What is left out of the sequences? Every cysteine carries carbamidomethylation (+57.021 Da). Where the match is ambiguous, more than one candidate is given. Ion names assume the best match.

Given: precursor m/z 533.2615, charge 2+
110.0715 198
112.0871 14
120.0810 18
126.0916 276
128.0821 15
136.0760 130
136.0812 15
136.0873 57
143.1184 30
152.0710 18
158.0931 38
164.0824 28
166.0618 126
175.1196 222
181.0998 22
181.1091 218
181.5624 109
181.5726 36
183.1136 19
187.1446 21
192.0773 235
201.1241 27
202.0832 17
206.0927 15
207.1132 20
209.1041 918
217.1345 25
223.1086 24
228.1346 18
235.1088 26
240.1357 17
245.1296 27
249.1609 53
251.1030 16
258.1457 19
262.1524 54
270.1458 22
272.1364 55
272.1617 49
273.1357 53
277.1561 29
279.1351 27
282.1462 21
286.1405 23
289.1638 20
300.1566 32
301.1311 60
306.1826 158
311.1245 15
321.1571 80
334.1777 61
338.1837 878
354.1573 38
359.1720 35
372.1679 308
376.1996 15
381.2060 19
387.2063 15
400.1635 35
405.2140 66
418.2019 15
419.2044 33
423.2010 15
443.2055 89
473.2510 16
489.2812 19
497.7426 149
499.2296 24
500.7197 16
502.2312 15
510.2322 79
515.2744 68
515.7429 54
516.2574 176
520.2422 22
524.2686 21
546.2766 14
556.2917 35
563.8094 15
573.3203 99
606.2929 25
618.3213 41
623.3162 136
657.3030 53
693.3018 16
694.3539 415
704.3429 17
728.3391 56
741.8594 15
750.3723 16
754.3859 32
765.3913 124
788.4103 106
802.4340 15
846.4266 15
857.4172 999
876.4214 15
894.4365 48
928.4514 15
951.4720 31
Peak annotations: 175.1196 (y1+); 338.1837 (y2+); 510.2322 (y4+); 623.3162 (y5+); 694.3539 (y6+); 857.4172 (y7+); 497.7426 (y8++); 209.1041 (b2+); 372.1679 (b3+); 443.2055 (b4+); 556.2917 (b5+); 728.3391 (b7+); 158.0931 (y1-NH3+); 321.1571 (y2-NH3+); 606.2929 (y5-NH3+); 354.1573 (b3-H2O+); 181.1091 (a2+); 207.1132 (int. YA-CO); 235.1088 (int. YA); 273.1357 (int. HY-CO); 286.1405 (int. LGD); 301.1311 (int. HY); 405.2140 (int. YALG); 110.0715 (immonium H); 112.0871 (immonium R-NH3); 136.0760 (immonium Y)
Top hit: AHYALGDYR (prob. 99%)
Modifications: none; Monoisotopic mass: 1064.5039 Da; Mass error: +4.2 ppm; Share of listed intensity explained: 63%; Cleavages seen: 7 of 8; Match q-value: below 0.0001; Protein match: RNA polymerase-associated protein CTR9 (CTR9, P89105); Position in protein: 347-355; Measured neutral mass: 1064.508 Da

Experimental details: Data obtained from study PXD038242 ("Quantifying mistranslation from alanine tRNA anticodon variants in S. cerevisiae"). Taxon: Saccharomyces cerevisiae. The study measures how much alanine is wrongly incorporated into yeast proteins when cells express one of 57 alanine tRNAs with altered anticodons. Each strain carries a single-copy plasmid with one tRNA variant under doxycycline induction, and the proteome is analysed by LC-MS/MS to detect substitutions of the codon-specified amino acid by alanine. Sample details: material: cells; medium: medium lacking leucine and uracil. Enzyme: trypsin. Note that the data were acquired on Orbitrap Eclipse with HCD fragmentation.